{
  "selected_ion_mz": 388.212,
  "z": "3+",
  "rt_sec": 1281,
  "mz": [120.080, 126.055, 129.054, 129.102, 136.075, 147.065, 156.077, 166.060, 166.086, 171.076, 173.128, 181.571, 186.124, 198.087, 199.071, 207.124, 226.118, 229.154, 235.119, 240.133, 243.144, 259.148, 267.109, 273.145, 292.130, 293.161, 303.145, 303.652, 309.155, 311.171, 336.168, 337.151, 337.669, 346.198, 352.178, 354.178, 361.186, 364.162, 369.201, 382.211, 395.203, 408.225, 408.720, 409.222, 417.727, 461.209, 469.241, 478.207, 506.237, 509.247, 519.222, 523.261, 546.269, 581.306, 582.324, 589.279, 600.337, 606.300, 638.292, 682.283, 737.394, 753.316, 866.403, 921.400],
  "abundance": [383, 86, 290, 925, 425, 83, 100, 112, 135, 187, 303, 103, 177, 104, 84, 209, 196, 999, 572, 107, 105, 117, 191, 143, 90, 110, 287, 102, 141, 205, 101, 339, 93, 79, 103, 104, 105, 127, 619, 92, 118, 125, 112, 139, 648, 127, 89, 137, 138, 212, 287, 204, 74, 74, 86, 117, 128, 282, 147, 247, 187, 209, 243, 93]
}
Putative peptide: QSLPHENKPL [0.90]
Formula: C51H83N15O16
Intensity explained: 35%
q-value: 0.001
Protein: Cystatin-B (CSTB, P04080)
Location: 71-80
Organism: Homo sapiens
Measured neutral mass: 1161.614 Da
Stretches of unproven order: Q1-L3, E6-K8, P9-L10
Ion assignments:
198.087	b(2)-H2O+
199.071	b(2)-NH3+
229.154	y(2)+
273.145	b(5)-H2O++
311.171	b(3)-H2O+
337.669	b(6)-H2O++
364.162	int(PHE)
369.201	y(6)++
382.211	precursor-H2O+++
408.225	b(4)-H2O+
408.720	y(7)-H2O++
417.727	y(7)++
469.241	int(ENKP)
478.207	int(PHEN)
509.247	int(HENK)
546.269	b(5)-NH3+
582.324	y(5)-H2O+
600.337	y(5)+
606.300	int(PHENK)
737.394	y(6)+

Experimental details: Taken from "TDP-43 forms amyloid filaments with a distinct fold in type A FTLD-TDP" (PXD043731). The analysed material came from Homo sapiens. Proteins were digested with chymotrypsin. Instrument used: Orbitrap Eclipse. Fragmentation used: HCD.